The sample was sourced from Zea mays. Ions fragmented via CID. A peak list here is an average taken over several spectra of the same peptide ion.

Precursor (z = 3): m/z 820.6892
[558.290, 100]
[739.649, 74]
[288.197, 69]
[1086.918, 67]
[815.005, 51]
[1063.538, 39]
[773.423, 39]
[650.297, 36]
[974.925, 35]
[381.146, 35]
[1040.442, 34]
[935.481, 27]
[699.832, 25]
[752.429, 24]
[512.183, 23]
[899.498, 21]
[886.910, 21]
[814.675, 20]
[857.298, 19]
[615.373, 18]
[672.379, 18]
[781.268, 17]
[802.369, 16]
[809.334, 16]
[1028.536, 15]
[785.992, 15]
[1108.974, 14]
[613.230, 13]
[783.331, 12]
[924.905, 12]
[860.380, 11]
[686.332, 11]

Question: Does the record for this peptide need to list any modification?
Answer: Yes, this peptide carries carbamidomethylation on C10.

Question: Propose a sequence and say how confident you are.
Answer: {"NEHMTEDMFC[Carbamidomethyl]HEFHLVDLR": 0.99}

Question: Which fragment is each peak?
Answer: 288.197 [y2] | 615.373 [y5] | 752.429 [y6] | 899.498 [y7] | 1028.536 [y8] | 802.369 [y12++] | 974.925 [y15++] | 1040.442 [y16++] | 1108.974 [y17++] | 739.649 [y17+++] | 381.146 [b3] | 512.183 [b4] | 613.230 [b5] | 857.298 [b7] | 781.268 [b12++] | 1086.918 [b17++] | 814.675 [parent-H2O+++] | 815.005 [parent-NH3+++]